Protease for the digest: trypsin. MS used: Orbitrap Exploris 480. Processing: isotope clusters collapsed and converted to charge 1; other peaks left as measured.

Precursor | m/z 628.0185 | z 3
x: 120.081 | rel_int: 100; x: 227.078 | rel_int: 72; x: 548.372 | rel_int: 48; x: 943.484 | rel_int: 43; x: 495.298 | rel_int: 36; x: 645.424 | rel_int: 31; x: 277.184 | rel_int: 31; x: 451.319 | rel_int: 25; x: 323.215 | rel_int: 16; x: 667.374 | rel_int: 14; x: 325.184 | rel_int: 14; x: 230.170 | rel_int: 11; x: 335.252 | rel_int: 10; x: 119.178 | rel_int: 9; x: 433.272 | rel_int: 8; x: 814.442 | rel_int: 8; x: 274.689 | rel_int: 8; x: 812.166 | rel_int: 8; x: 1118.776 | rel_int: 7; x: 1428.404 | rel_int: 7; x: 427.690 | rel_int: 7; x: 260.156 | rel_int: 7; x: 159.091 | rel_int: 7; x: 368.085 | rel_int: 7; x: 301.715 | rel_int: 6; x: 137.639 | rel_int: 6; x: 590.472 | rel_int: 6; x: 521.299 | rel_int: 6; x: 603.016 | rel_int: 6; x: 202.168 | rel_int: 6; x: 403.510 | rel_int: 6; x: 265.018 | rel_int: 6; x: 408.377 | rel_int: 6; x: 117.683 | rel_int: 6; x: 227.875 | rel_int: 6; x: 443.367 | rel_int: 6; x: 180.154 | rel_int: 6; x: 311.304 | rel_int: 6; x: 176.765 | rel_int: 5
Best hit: (+304.21)-QFSFEFFPPK(+304.21), secure
Precursor error: +0.8 ppm
Intensity explained: 48%
Neutral mass: 1881.034 Da
Order taken from the database: F2-S3
Ion assignments:
x: 120.081 | rel_int: 100 | id: Imm-F; x: 227.078 | rel_int: 72 | id: none; x: 548.372 | rel_int: 48 | id: y2+; x: 943.484 | rel_int: 43 | id: b5+; x: 495.298 | rel_int: 36 | id: none; x: 645.424 | rel_int: 31 | id: y3+; x: 277.184 | rel_int: 31 | id: none; x: 451.319 | rel_int: 25 | id: y1+; x: 323.215 | rel_int: 16 | id: y3++; x: 667.374 | rel_int: 14 | id: b3+; x: 325.184 | rel_int: 14 | id: none; x: 230.170 | rel_int: 11 | id: none; x: 335.252 | rel_int: 10 | id: none; x: 119.178 | rel_int: 9 | id: none; x: 433.272 | rel_int: 8 | id: b1+; x: 814.442 | rel_int: 8 | id: b4+; x: 274.689 | rel_int: 8 | id: y2++; x: 812.166 | rel_int: 8 | id: none; x: 1118.776 | rel_int: 7 | id: none; x: 1428.404 | rel_int: 7 | id: none; x: 427.690 | rel_int: 7 | id: none; x: 260.156 | rel_int: 7 | id: none; x: 159.091 | rel_int: 7 | id: none; x: 368.085 | rel_int: 7 | id: none; x: 301.715 | rel_int: 6 | id: none; x: 137.639 | rel_int: 6 | id: none; x: 590.472 | rel_int: 6 | id: none; x: 521.299 | rel_int: 6 | id: none; x: 603.016 | rel_int: 6 | id: none; x: 202.168 | rel_int: 6 | id: none; x: 403.510 | rel_int: 6 | id: none; x: 265.018 | rel_int: 6 | id: none; x: 408.377 | rel_int: 6 | id: none; x: 117.683 | rel_int: 6 | id: none; x: 227.875 | rel_int: 6 | id: none; x: 443.367 | rel_int: 6 | id: none; x: 180.154 | rel_int: 6 | id: none; x: 311.304 | rel_int: 6 | id: none; x: 176.765 | rel_int: 5 | id: none